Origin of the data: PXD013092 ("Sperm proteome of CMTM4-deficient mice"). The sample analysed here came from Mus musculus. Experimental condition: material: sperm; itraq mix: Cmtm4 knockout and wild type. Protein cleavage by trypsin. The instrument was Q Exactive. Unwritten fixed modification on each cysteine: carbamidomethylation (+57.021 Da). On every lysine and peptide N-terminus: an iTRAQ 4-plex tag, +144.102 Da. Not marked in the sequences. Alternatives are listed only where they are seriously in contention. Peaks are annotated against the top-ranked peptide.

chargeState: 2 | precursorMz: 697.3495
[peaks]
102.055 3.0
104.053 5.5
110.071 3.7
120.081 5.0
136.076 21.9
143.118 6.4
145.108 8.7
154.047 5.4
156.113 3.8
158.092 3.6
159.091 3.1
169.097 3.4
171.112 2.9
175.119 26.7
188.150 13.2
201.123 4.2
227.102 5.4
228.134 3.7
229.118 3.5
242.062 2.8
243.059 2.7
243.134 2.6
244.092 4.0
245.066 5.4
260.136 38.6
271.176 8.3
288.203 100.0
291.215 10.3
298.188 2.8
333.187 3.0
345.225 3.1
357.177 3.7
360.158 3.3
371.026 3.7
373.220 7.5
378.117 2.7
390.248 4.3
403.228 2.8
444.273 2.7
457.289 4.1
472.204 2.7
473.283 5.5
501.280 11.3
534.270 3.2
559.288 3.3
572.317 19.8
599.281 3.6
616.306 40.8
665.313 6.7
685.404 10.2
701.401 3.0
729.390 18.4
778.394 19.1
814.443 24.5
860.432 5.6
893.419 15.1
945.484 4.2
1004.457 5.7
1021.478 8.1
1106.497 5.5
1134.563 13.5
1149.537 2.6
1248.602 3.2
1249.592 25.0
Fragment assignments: 175.119 = y1+, 288.203 = y2+, 403.228 = y3+, 534.270 = y4+, 665.313 = y5+, 778.394 = y6+, 893.419 = y7+, 1021.478 = y8+, 1134.563 = y9+, 260.136 = b1+, 373.220 = b2+, 501.280 = b3+, 616.306 = b4+, 729.390 = b5+, 860.432 = b6+, 1106.497 = b8+, 158.092 = y1-NH3+, 271.176 = y2-NH3+, 1004.457 = y8-NH3+, 599.281 = b4-NH3+, 345.225 = a2+, 473.283 = a3+, 201.123 = int DL-CO, 229.118 = int DL, 244.092 = int QD, 357.177 = int LQD, 360.158 = int DLM, 378.117 = int MMD, 104.053 = imm. M, 145.108 = cleaved tag
Shortlist: {"DLQDLMMDLR": "99%"}
Elemental formula: C55[13C]3H100N15[15N]O19S2 | Calculated mass: 1392.6863 Da | Explained intensity: 63% | Bonds covered: 9 of 9 | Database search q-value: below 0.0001 | Source protein: Mitochondrial potassium channel (Ccdc51, Q3URS9) | Location: 258-267 | Species: Mus musculus | Residues whose order the peaks leave open: none